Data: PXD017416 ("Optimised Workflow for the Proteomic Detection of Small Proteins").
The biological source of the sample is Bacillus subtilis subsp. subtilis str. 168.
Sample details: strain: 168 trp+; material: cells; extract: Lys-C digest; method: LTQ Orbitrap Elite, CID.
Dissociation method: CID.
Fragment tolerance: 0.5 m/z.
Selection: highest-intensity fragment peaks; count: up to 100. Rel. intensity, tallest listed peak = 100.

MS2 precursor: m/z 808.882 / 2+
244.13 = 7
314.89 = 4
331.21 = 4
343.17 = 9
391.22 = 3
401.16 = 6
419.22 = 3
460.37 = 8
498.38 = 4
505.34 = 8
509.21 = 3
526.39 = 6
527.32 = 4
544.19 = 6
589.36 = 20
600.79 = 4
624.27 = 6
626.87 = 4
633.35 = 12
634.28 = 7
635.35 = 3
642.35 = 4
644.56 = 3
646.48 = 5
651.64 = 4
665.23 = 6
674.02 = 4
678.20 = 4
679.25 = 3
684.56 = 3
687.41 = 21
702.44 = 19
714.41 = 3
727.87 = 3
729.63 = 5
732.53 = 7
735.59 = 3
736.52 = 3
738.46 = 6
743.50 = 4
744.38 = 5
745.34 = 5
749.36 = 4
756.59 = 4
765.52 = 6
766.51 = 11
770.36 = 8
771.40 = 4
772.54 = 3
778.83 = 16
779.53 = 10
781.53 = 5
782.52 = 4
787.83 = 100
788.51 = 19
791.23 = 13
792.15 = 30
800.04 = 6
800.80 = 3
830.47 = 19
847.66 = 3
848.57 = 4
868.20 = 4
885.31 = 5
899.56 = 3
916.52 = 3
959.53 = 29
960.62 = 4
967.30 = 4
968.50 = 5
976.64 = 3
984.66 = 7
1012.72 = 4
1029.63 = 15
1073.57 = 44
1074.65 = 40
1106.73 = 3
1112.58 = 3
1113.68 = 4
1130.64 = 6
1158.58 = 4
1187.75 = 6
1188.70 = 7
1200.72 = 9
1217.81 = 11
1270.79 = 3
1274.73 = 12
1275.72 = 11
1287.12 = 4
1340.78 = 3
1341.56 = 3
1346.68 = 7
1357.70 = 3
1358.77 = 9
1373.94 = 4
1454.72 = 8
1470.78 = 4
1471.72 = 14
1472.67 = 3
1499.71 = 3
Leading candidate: [Carbamidomethyl]-ADVSNPEDVQNMIK
Probability correct: 80%
Close rivals: other, 20%
Observed mass: 1615.749 Da
Peak annotations: y3 at 391.22, y4 at 505.34, y5 at 633.35, y6 at 732.53, y8 at 976.64, y9 at 1073.57, y11 at 1274.73, y12^2 at 687.41, b2 at 244.13, b3 at 343.17, b5 at 544.19, b7 at 770.36, b8 at 885.31, b10 at 1112.58, b12 at 1357.70, y6-H2O at 714.41, y7-NH3 at 830.47, y8-NH3 at 959.53, y13-NH3 at 1471.72, b5-H2O at 526.39, b6-NH3 at 624.27, b7 13C at 771.40, y8-NH3 13C at 960.62, y11 13C at 1275.72, y13-NH3 13C at 1472.67